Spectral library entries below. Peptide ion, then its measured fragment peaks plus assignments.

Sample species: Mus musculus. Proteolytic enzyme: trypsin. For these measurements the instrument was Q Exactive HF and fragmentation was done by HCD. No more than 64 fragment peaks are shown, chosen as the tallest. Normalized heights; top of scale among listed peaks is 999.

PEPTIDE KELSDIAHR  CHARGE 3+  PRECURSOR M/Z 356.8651
147.113 Th / 108, 154.050 Th / 36,
156.077 Th / 35, 156.593 Th / 46 <y2++>,
173.130 Th / 37, 175.119 Th / 312 <y1>,
183.114 Th / 36, 183.149 Th / 44,
189.087 Th / 200, 192.110 Th / 56 <y3++>,
197.129 Th / 49, 199.181 Th / 573,
201.124 Th / 36, 207.112 Th / 35,
211.144 Th / 43, 215.139 Th / 81,
217.082 Th / 208, 223.108 Th / 33,
225.088 Th / 38, 226.120 Th / 44,
227.017 Th / 41, 227.175 Th / 401,
229.012 Th / 97, 239.162 Th / 52,
241.118 Th / 45 <b2-NH3>, 243.133 Th / 107,
244.107 Th / 53, 244.166 Th / 34,
248.653 Th / 85 <y4++>, 249.186 Th / 53,
253.143 Th / 35, 268.070 Th / 55,
269.001 Th / 66, 270.978 Th / 34,
285.010 Th / 277, 286.967 Th / 55,
287.008 Th / 999, 301.057 Th / 46,
304.167 Th / 61, 305.017 Th / 48,
312.179 Th / 219 <y2>, 313.101 Th / 83,
324.982 Th / 37, 325.168 Th / 85,
338.184 Th / 64, 339.202 Th / 45,
341.022 Th / 132, 342.996 Th / 53,
348.622 Th / 80, 359.028 Th / 588,
366.190 Th / 45 <y3-NH3>, 375.077 Th / 98,
383.215 Th / 644 <y3>, 461.744 Th / 45 <y8-H2O++>,
470.334 Th / 112, 496.301 Th / 360 <y4>,
556.261 Th / 75 <b5-NH3>, 566.291 Th / 36,
573.288 Th / 134 <b5>, 576.276 Th / 78,
611.323 Th / 65 <y5>, 698.358 Th / 116 <y6>,
699.370 Th / 36, 891.056 Th / 35
Reliability: secure

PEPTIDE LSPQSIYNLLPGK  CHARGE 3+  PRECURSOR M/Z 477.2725
147.113 Th / 100 <y1>, 151.097 Th / 16 <y3++>,
155.082 Th / 26 <internal PG>, 155.118 Th / 22,
173.092 Th / 29, 173.128 Th / 165 <a2>,
183.113 Th / 15 <b2-H2O>, 183.148 Th / 13,
186.124 Th / 26 <y2-H2O>, 198.124 Th / 48 <internal PQ-CO>,
199.180 Th / 14, 199.624 Th / 14,
200.140 Th / 31 <internal NL-CO>, 201.123 Th / 130 <b2>,
204.134 Th / 188 <y2>, 226.118 Th / 207 <internal PQ>,
228.135 Th / 34 <internal NL>, 248.133 Th / 23,
250.120 Th / 13 <internal YN-CO>, 256.645 Th / 17,
278.113 Th / 123 <internal YN>, 283.176 Th / 55 <y3-H2O>,
295.140 Th / 146 <internal SPQ-H2O>, 299.680 Th / 16,
301.187 Th / 999 <y3>, 304.176 Th / 13,
313.151 Th / 153 <internal SPQ>, 330.177 Th / 15,
341.219 Th / 31 <internal NLL>, 346.177 Th / 46,
347.134 Th / 16, 380.232 Th / 24,
382.172 Th / 27, 391.197 Th / 94 <internal IYN>,
396.260 Th / 18 <y4-H2O>, 398.238 Th / 44 <a4>,
400.184 Th / 18 <internal SPQS>, 408.223 Th / 87 <b4-H2O>,
414.271 Th / 179 <y4>, 426.234 Th / 103 <b4>,
459.258 Th / 46, 460.214 Th / 13,
495.257 Th / 91 <b5-H2O>, 496.254 Th / 24,
513.268 Th / 52 <b5>, 527.358 Th / 53 <y5>,
589.302 Th / 33 <internal PQSIY>, 590.322 Th / 19,
591.319 Th / 31, 608.343 Th / 52 <b6-H2O>,
624.372 Th / 20 <y6-NH3>, 626.348 Th / 31 <b6>,
641.400 Th / 87 <y6>, 686.309 Th / 31,
703.340 Th / 56 <internal PQSIYN>, 771.400 Th / 13 <b7-H2O>,
787.431 Th / 18 <y7-NH3>, 788.426 Th / 24,
804.460 Th / 77 <y7>, 816.428 Th / 24,
886.456 Th / 16, 903.457 Th / 15 <b8>,
1004.579 Th / 15 <y9>, 1005.577 Th / 16 <y9 isotope>
Reliability: secure

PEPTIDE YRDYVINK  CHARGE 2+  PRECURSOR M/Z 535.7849
147.113 Th / 272 <y1>, 149.045 Th / 122,
161.038 Th / 212, 165.103 Th / 48,
167.056 Th / 131, 175.119 Th / 257,
178.064 Th / 77, 179.049 Th / 558,
180.050 Th / 63, 181.044 Th / 57,
205.064 Th / 98, 209.092 Th / 55,
213.033 Th / 99, 221.085 Th / 61,
226.119 Th / 168, 231.044 Th / 120,
239.095 Th / 74, 244.129 Th / 133 <y2-NH3>,
260.197 Th / 341, 261.156 Th / 264 <y2>,
276.048 Th / 58, 276.134 Th / 299,
277.153 Th / 82, 281.051 Th / 166,
294.058 Th / 90, 296.071 Th / 68,
299.062 Th / 581, 304.042 Th / 47,
304.161 Th / 106, 314.080 Th / 207,
318.077 Th / 56, 321.178 Th / 49,
322.052 Th / 209, 332.091 Th / 167,
344.977 Th / 56, 359.029 Th / 106,
365.700 Th / 48, 389.218 Th / 46,
403.230 Th / 143, 405.089 Th / 148,
415.037 Th / 241, 423.101 Th / 87,
435.197 Th / 47 <b3>, 503.109 Th / 43,
516.315 Th / 116, 527.275 Th / 56 <precursor-NH3++>,
598.264 Th / 122 <b4>, 603.346 Th / 125,
604.350 Th / 143, 644.299 Th / 92,
660.368 Th / 311, 661.371 Th / 343,
669.336 Th / 166 <a5>, 697.331 Th / 455 <b5>,
730.396 Th / 63, 747.399 Th / 613,
748.403 Th / 999, 782.421 Th / 255 <a6>,
810.415 Th / 342 <b6>, 907.434 Th / 44 <b7-NH3>,
908.436 Th / 84, 909.431 Th / 104,
924.456 Th / 141 <b7>, 925.447 Th / 187
Reliability: secure

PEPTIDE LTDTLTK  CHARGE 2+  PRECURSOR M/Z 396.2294
142.123 Th / 192, 144.081 Th / 65,
145.076 Th / 69, 147.077 Th / 49,
147.113 Th / 403 <y1>, 152.107 Th / 86,
157.133 Th / 54, 166.061 Th / 181,
169.133 Th / 83, 171.091 Th / 47,
173.128 Th / 77, 175.119 Th / 163,
187.144 Th / 454 <a2>, 193.097 Th / 80,
197.128 Th / 43 <b2-H2O>, 199.087 Th / 63,
199.108 Th / 83, 204.134 Th / 45,
215.138 Th / 192 <b2>, 217.080 Th / 72 <internal TD>,
228.112 Th / 44, 230.126 Th / 41,
230.152 Th / 58 <y2-H2O>, 231.113 Th / 99,
234.145 Th / 116, 246.127 Th / 96,
248.162 Th / 345 <y2>, 251.150 Th / 83,
267.109 Th / 71, 273.134 Th / 128,
275.172 Th / 75, 284.103 Th / 174,
288.204 Th / 42, 300.119 Th / 90 <internal TDT-H2O>,
301.130 Th / 349, 318.131 Th / 123 <internal TDT>,
321.676 Th / 108, 330.165 Th / 98 <b3>,
361.245 Th / 178 <y3>, 364.230 Th / 49,
378.175 Th / 999, 378.230 Th / 68,
386.202 Th / 59, 387.218 Th / 123 <precursor-H2O++>,
392.198 Th / 46, 400.207 Th / 77,
400.711 Th / 86, 403.221 Th / 76 <a4>,
413.211 Th / 153, 431.212 Th / 134 <b4>,
448.196 Th / 46, 458.314 Th / 149,
476.277 Th / 149, 526.297 Th / 114,
536.270 Th / 78, 568.263 Th / 63,
577.318 Th / 661 <y5>, 618.339 Th / 140,
625.319 Th / 65, 642.343 Th / 99,
660.357 Th / 87 <y6-H2O>, 678.368 Th / 745 <y6>,
688.347 Th / 89, 725.306 Th / 85
Reliability: secure

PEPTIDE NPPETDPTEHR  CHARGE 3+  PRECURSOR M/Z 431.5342
147.114 Th / 77, 149.045 Th / 86,
151.044 Th / 38, 153.066 Th / 50,
167.056 Th / 105, 167.082 Th / 31,
169.054 Th / 36, 175.119 Th / 156 <y1>,
184.108 Th / 120 <a2>, 186.124 Th / 41,
187.145 Th / 47, 199.108 Th / 145,
204.134 Th / 137, 208.954 Th / 576,
210.951 Th / 282, 212.104 Th / 61 <b2>,
224.058 Th / 33, 225.049 Th / 70,
227.102 Th / 167, 311.160 Th / 50 <y5-H2O++>,
312.179 Th / 119 <y2>, 318.923 Th / 72,
320.164 Th / 226 <y5++>, 320.919 Th / 174,
326.968 Th / 30, 328.154 Th / 37 <internal PET>,
335.179 Th / 44, 341.019 Th / 30,
343.018 Th / 136, 344.013 Th / 29,
344.977 Th / 253, 345.974 Th / 35,
359.030 Th / 175, 360.028 Th / 180,
360.968 Th / 42, 361.027 Th / 999,
361.167 Th / 39 <y9+++>, 413.212 Th / 44,
414.514 Th / 28, 415.040 Th / 156,
416.038 Th / 71, 423.204 Th / 28 <y3-H2O>,
441.220 Th / 119 <y3>, 442.279 Th / 95,
443.180 Th / 107 <internal PETD>, 443.279 Th / 97,
483.717 Th / 40 <y8-H2O++>, 498.235 Th / 32,
523.238 Th / 40, 524.252 Th / 33 <y4-H2O>,
532.242 Th / 36 <y9-H2O++>, 540.232 Th / 97 <internal PPETD>,
541.251 Th / 168 <y9++>, 542.266 Th / 171 <y4>,
552.257 Th / 47, 603.316 Th / 50,
620.221 Th / 50, 636.274 Th / 26 <b6-H2O>,
639.322 Th / 301 <y5>, 643.291 Th / 27,
647.349 Th / 41, 754.357 Th / 56 <y6>,
855.401 Th / 118 <y7>, 984.447 Th / 61 <y8>
Reliability: secure